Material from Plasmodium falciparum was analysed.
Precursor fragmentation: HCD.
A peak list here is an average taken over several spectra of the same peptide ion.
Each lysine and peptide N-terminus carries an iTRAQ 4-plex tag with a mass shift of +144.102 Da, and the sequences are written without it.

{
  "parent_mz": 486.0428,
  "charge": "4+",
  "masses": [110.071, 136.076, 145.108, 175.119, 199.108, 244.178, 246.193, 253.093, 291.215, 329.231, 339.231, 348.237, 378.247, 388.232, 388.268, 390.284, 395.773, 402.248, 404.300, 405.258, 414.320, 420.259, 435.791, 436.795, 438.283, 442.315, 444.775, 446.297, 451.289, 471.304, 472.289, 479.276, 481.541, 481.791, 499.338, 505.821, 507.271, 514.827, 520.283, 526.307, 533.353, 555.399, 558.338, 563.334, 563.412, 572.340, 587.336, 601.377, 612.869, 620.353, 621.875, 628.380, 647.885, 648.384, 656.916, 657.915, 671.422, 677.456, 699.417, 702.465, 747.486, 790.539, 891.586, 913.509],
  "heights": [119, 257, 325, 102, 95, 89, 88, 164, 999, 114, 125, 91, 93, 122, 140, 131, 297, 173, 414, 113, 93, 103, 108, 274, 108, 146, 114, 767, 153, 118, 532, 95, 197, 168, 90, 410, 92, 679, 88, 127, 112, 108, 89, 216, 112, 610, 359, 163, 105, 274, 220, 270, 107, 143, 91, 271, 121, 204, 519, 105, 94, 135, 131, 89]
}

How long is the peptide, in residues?
Peptide length = 13 residues.

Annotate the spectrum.
291.215: y1 +K, 563.412: y2 +K, 677.456: y3 +N, 339.231: y3²⁺, 790.539: y4 +I, 395.773: y4²⁺, 891.586: y5 +T, 446.297: y5²⁺, 514.827: y6²⁺ +H, 572.340: y7²⁺ +D, 621.875: y8²⁺ +V, 244.178: b1 +V, 472.289: b3 +LD, 699.417: b5 +NL, 913.509: b7 +VD, 505.821: y6-H2O²⁺, 563.334: y7-H2O²⁺, 612.869: y8-H2O²⁺, 671.422: a5, 481.541: precursor-H2O⁴⁺, 481.791: precursor-NH3⁴⁺, 253.093: internal DH, 601.377: internal TINK, 110.071: immonium H, 145.108: whole tag

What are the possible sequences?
{"VLDNLVDHTINKK": 0.99}

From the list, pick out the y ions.
y1, y2, y3, y4, y5, y6, y7 and y8.

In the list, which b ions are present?
b1, b3, b5 and b7.